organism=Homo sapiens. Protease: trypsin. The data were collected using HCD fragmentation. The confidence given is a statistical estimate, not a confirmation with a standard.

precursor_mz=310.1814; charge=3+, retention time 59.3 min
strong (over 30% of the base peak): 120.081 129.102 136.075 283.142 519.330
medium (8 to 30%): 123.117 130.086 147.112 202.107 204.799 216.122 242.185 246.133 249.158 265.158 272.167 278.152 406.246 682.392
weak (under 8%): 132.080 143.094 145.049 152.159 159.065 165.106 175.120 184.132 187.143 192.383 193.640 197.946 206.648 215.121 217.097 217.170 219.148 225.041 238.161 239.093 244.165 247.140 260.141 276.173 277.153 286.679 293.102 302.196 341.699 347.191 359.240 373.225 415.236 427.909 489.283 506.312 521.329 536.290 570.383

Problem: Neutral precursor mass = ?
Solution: 927.522 Da, found by subtracting 1.00728 from the m/z and multiplying the difference by 3.

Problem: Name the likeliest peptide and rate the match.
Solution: VFYLKMK [0.99]

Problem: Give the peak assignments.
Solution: F immonium (120.081); Y immonium (136.075); y1-H2O+ (129.102); y4+ (519.330); y2+ (278.152); y5+ (682.392); y3+ (406.246); y1+ (147.112); LK internal (242.185); YL-CO internal (249.158); y1-NH3+ (130.086); LKM internal (373.225); a2+ (219.148); y6++ (415.236); y2-H2O+ (260.141); y5++ (341.699); YLKM internal (536.290); YL internal (277.153); b2+ (247.140)

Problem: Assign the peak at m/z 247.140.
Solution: The m/z 247.140 peak is b2+, meaning the first 2 residues (VF), charge 1+.

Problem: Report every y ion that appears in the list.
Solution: y1, y2, y3, y4, y5 and y6.

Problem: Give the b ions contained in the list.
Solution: b2.